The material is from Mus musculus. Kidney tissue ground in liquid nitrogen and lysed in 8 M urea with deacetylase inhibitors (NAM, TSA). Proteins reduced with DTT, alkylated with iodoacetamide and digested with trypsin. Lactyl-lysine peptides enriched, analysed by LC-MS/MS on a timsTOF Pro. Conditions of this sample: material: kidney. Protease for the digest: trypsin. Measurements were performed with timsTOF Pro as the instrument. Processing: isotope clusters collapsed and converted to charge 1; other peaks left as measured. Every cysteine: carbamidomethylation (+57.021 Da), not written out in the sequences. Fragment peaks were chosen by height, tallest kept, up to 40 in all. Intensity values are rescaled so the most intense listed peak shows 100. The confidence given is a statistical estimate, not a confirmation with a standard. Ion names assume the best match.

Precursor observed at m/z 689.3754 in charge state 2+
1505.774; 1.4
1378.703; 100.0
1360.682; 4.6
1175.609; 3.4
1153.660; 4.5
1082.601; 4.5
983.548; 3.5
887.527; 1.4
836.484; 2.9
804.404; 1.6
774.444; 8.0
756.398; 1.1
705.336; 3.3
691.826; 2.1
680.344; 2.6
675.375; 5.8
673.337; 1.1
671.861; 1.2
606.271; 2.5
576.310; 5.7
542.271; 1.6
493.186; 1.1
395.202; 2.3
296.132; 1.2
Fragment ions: b3 at 296.13, b4 at 395.20, b5 at 542.27, b7 at 756.40, y7 at 836.48, y8 at 983.55, y10 at 1153.66
Proposed peptide: SHAVFTIVFTQK
Est. probability: 90%
Chemical formula: C65H100N16O17
Mass error: -6.5 ppm
Bond coverage: 5 of 11
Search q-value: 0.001